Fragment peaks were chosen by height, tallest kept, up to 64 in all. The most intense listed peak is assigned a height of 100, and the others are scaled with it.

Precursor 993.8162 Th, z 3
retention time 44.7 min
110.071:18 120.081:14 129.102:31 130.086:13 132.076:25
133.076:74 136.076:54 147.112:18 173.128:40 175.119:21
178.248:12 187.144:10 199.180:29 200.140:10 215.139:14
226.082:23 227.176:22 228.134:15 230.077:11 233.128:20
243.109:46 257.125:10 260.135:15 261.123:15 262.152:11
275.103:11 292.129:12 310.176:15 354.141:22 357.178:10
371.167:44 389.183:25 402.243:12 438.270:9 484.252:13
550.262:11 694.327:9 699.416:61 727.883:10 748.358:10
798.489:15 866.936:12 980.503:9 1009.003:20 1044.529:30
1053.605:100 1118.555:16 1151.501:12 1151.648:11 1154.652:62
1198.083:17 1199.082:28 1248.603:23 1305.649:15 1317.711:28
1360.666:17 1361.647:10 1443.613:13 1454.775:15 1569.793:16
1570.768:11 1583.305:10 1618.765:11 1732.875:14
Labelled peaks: immonium H = 110.071; immonium F = 120.081; immonium Y = 136.076; y1 = 175.119; int LT-CO = 187.144; int LT = 215.139; b2-NH3 = 226.082; int AGV = 228.134; b2 = 243.109; int QQ = 257.125; y2 = 262.152; b3-NH3 = 354.141; int TPSA = 357.178; b3 = 371.167; int VPQI = 438.270; b4 = 484.252; y6 = 699.416; y13^2+ = 727.883; y7 = 798.489; y15^2+ = 866.936; y18^2+ = 980.503; y19^2+ = 1009.003; y20^2+ = 1044.529; y10 = 1053.605; y11 = 1154.652; y22^2+ = 1198.083; y23^2+ = 1248.603; y12 = 1317.711; y25-NH3^2+ = 1360.666; y13 = 1454.775; y14 = 1569.793; y15 = 1732.875
Peptide: NQQLTC(+57.02)FAGAGVYDHYTPSAVPQIVSR
Est. probability: 0.99
Not ruled out: none
Calculated monoisotopic mass: 2978.4345 Da; Error: -2.6 ppm; Explained intensity: 58%; Cleavages seen: 17 of 26; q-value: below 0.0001; Neutral mass: 2978.427 Da; Residues whose order the peaks leave open: N1-Q2, C6-F7, A10-V12, P18-A20, P22-V25

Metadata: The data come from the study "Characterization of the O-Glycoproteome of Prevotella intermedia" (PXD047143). The sample was prepared from Prevotella intermedia ATCC 25611 = DSM 20706. Sample details: strain: ATCC 25611. For digestion, trypsin was used. The instrument was Orbitrap Fusion Lumos.